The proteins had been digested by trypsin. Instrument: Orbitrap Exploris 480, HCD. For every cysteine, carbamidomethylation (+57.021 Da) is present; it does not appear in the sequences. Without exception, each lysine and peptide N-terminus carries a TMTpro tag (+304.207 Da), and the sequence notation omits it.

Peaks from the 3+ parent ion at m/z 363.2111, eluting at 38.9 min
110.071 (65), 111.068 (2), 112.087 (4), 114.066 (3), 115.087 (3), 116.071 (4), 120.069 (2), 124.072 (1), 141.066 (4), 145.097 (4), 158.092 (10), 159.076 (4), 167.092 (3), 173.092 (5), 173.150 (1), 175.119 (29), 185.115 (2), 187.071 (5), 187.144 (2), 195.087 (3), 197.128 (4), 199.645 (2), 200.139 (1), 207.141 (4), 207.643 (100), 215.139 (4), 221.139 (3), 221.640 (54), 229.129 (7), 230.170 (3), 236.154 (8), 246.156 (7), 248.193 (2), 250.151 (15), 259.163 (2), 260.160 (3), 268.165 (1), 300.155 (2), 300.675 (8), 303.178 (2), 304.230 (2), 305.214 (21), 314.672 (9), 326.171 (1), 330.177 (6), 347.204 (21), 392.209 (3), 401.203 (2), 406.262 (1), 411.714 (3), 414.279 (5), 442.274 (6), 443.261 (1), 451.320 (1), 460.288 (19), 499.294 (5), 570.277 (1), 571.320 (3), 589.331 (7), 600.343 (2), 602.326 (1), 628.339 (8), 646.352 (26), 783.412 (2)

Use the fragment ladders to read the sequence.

Neutral precursor mass: 1086.611 Da, from m/z 363.2111 at charge 3+.

The y-ion series, read from the C-terminus, with a start of 19.018 (water plus a proton):
y1 175.119: +156.101 = R
y2 246.156: +71.037 = A
y3 347.204: +101.048 = T
y4 460.288: +113.084 = L/I
y5 589.331: +129.043 = E
y6 646.352: +57.021 = G
Last y -> MH+ (whole peptide): 441.27 = H with the terminal +304.21

The b ladder begins at 1.007 (a proton) and is read from the N-terminus:
b1 442.274: +441.267 = H with the terminal +304.21
b2 499.294: +57.020 = G
b3 628.339: +129.045 = E

matched_peptide = HGELTAR; calculated_mass = 1086.611 Da. The ladders do not distinguish L from I.

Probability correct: 99%
Annotation: 175.119 -> y1 | 246.156 -> y2 | 347.204 -> y3 | 460.288 -> y4 | 589.331 -> y5 | 646.352 -> y6 | 442.274 -> b1 | 221.640 -> b1²⁺ | 499.294 -> b2 | 250.151 -> b2²⁺ | 628.339 -> b3 | 314.672 -> b3²⁺ | 158.092 -> y1-NH3 | 229.129 -> y2-NH3 | 330.177 -> y3-NH3 | 443.261 -> y4-NH3 | 571.320 -> y5-H2O | 414.279 -> a1 | 600.343 -> a3 | 145.097 -> internal TA-CO | 159.076 -> internal GE-CO | 173.092 -> internal TA | 187.071 -> internal GE | 187.144 -> internal LT-CO | 197.128 -> internal LT-H2O | 215.139 -> internal LT | 300.155 -> internal GEL | 401.203 -> internal GELT | 110.071 -> Imm-H | 112.087 -> Imm-R-NH3 | 305.214 -> intact tag